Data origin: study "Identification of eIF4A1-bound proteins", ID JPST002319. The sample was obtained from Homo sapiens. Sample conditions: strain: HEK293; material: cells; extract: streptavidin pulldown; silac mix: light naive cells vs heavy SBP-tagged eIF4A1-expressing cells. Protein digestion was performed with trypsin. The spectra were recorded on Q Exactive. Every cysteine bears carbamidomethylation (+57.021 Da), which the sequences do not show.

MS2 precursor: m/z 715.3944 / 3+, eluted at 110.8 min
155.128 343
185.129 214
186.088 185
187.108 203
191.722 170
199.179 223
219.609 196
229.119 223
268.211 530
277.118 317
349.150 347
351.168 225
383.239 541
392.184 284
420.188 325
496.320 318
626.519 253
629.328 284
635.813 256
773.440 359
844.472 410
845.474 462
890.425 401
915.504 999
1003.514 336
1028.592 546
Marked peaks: 155.128 (y1 +K[Label:13C(6)15N(2)]) | 268.211 (y2 +I) | 383.239 (y3 +D) | 496.320 (y4 +L) | 773.440 (y6 +NY) | 844.472 (y7 +A) | 915.504 (y8 +A) | 1028.592 (y9 +L) | 890.425 (b8) | 1003.514 (b9 +L) | 187.108 (a2) | 185.129 (internal LA) | 186.088 (internal QG) | 229.119 (internal LD) | 277.118 (internal FE) | 349.150 (internal ANY) | 392.184 (internal YLD) | 420.188 (internal AANY)
First choice: VDQGTLFELILAANYLDIK[Label:13C(6)15N(2)] (prob. 0.99)
PTMs: a heavy SILAC label on K19; Elemental formula: C93[13C]6H158N20[15N]2O30; Intensity explained: 77%; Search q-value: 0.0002; Observed mass: 2143.161 Da; Residues whose order the peaks leave open: V1-E8, N14-Y15